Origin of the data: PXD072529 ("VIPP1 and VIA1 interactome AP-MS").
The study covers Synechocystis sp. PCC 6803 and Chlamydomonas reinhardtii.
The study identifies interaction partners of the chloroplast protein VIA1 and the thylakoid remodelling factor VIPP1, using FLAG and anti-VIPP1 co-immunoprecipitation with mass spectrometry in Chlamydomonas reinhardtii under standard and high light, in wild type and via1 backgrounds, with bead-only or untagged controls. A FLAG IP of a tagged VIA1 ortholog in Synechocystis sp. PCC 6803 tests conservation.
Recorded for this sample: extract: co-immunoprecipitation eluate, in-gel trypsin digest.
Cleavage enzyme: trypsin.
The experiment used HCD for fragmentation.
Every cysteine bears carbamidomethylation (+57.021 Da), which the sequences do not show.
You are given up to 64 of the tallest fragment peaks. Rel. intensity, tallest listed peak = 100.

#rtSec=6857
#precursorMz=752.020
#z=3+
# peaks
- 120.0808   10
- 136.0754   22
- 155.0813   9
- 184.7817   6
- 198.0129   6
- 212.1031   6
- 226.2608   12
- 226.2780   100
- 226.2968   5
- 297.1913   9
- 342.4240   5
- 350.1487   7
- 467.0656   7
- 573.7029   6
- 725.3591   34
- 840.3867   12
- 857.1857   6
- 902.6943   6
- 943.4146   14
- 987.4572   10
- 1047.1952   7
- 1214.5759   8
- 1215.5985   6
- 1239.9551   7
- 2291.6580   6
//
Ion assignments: 725.3591: y6; 840.3867: y7; 987.4572: y8; 1214.5759: y11; 943.4146: b9; 212.1031: int. PGG; 120.0808: immonium F; 136.0754: immonium Y
ID: LPDGNEPGYPGGIFDPFGW(kyn)SK
Conf.: 0.35
Lower-ranked matches: -